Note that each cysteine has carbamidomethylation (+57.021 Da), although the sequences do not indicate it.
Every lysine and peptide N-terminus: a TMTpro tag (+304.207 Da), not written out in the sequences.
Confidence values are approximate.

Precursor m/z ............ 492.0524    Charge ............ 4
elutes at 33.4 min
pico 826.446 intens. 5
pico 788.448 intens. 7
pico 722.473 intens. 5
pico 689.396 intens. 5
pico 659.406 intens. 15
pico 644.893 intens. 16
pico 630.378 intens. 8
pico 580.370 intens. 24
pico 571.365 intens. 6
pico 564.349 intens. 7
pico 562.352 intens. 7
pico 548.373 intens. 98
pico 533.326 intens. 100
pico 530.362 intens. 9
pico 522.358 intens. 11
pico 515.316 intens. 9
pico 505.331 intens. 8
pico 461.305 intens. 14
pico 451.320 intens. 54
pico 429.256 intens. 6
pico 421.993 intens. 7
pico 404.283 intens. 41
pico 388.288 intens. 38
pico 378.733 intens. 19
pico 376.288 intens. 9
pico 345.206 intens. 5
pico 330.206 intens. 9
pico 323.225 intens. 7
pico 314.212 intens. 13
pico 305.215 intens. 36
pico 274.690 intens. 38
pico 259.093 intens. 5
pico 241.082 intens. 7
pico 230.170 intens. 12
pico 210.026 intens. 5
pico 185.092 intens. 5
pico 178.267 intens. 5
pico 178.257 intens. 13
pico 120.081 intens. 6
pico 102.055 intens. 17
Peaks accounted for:
533.326,b2
548.373,y2
451.320,y1
404.283,b1
274.690,y2++
305.215,tag ion
580.370,b5++
102.055,immonium E
644.893,b6++
659.406,y3-H2O
330.206,y3-H2O++
376.288,a1
515.316,b2-H2O
530.362,y2-H2O
630.378,b3
505.331,a2
788.448,y4-H2O
562.352,int KE
241.082,int EE-H2O
571.365,b5-H2O++
259.093,int EE
ID: VEPPKEEPK
Confidence: very high
Next best: -
Modified residues: only the fixed ones
Chemical formula: C71[13C]21H152N14[15N]6O25
Theoretical neutral mass: 1964.1764 Da
Bond coverage: 7 of 8
Species: Mus musculus
Order not shown by the fragments: P4-K5

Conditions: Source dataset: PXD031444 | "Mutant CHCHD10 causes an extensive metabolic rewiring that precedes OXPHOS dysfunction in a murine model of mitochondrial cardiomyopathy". The origin of the sample is Mus musculus. Sample details: material: heart. Protein digestion was performed with trypsin. The instrument in this experiment was Orbitrap Fusion Lumos; ions were fragmented by HCD.